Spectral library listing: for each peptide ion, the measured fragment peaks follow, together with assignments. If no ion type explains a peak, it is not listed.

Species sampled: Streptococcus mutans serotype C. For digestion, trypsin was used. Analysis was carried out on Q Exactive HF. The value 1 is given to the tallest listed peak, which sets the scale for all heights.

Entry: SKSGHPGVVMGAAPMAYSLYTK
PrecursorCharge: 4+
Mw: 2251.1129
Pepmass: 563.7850
MZ: [845.439, 651.323, 774.401, 554.780, 976.480, 611.340, 411.225, 590.300, 519.262, 750.390, 537.268, 248.160, 1073.533, 849.457, 497.247, 300.137, 254.149, 524.310, 1037.517, 1179.583, 425.230, 375.696, 1108.554, 353.220]
intensity: [1.000, 0.795, 0.595, 0.562, 0.561, 0.476, 0.465, 0.446, 0.423, 0.386, 0.309, 0.307, 0.263, 0.206, 0.197, 0.194, 0.186, 0.178, 0.172, 0.159, 0.151, 0.146, 0.144, 0.143]
assignment: ["y(7)", "b(7)", "y(6)", "b(12)²⁺", "y(8)", "y(5)", "y(3)", "b(13)²⁺", "b(11)²⁺", "b(8)", "y(9)²⁺", "y(2)", "y(9)", "b(9)", "b(5)", "internal APM", "internal PGV", "y(4)", "b(11)", "b(13)", "b(9)²⁺", "b(8)²⁺", "b(12)", "internal PGVV"]
Certainty: 99%

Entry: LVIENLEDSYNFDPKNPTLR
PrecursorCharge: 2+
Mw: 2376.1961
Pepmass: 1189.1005
MZ: [825.492, 486.299, 213.158, 1695.783, 1451.750, 357.176, 1566.726, 1201.613, 600.344, 243.132, 1922.882, 185.165, 940.508, 808.469, 1184.591, 682.408, 1087.575, 552.303, 175.118]
intensity: [1.000, 0.204, 0.193, 0.163, 0.156, 0.125, 0.120, 0.088, 0.053, 0.052, 0.045, 0.042, 0.039, 0.038, 0.036, 0.034, 0.032, 0.029, 0.029]
assignment: ["y(7)", "y(4)", "b(2)", "y(14)", "y(12)", "internal IEN", "y(13)", "y(10)", "y(5)", "internal IE", "y(16)", "a(2)", "y(8)", "y(7)-NH3", "y(10)-NH3", "b(6)", "y(9)", "b(5)-NH3", "y(1)"]
Certainty: 99%

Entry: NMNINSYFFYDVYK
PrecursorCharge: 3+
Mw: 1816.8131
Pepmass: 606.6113
MZ: [136.076, 129.102, 834.401, 687.330, 310.175, 981.466, 246.090, 147.113, 426.164, 130.086, 360.134, 200.140, 573.231, 674.288, 409.244, 283.144, 228.134, 524.267, 218.094, 311.138]
intensity: [1.000, 0.241, 0.241, 0.207, 0.202, 0.191, 0.181, 0.167, 0.164, 0.072, 0.069, 0.067, 0.065, 0.063, 0.063, 0.062, 0.057, 0.048, 0.039, 0.037]
assignment: ["imm(Y)", "y(1)-H2O", "y(6)", "y(5)", "y(2)", "y(7)", "b(2)", "y(1)", "internal FYD", "y(1)-NH3", "b(3)", "internal NI-CO", "internal FFYD", "b(6)", "y(3)", "internal YF-CO", "internal NI", "y(4)", "a(2)", "internal YF"]
Certainty: 99%